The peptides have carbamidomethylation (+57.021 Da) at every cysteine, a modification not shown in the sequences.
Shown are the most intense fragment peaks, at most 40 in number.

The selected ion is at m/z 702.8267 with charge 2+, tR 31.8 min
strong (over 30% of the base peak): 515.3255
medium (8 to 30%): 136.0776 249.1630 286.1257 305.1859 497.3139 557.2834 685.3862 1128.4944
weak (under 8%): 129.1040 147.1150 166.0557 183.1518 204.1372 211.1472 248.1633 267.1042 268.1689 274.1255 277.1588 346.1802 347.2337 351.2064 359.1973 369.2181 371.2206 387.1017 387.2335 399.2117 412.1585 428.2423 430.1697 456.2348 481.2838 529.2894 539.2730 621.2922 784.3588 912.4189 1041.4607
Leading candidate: LYSEQYEESTR - almost certain
Mods: none | Formula: C60H89N15O24 | Error: +13.1 ppm | Matched intensity: 19% | Bonds covered: 5 of 10 | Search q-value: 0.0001 | Measured neutral mass: 1403.639 Da | Residues the ladder does not order: L1-Y2, E7-R11
Marked peaks:
imm(Y)	136.0776
a2	249.1630
b2	277.1588
b3-H2O	346.1802
b5	621.2922
b6	784.3588
y7	912.4189
y8	1041.4607
y9	1128.4944

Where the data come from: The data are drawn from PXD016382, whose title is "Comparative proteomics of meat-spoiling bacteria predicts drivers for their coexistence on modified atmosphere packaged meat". Recorded for this sample: material: bacterial cells; medium: meat simulation medium; time: exponential growth phase. enzyme=trypsin. Instrument and fragmentation method: Q Exactive HF-X, HCD.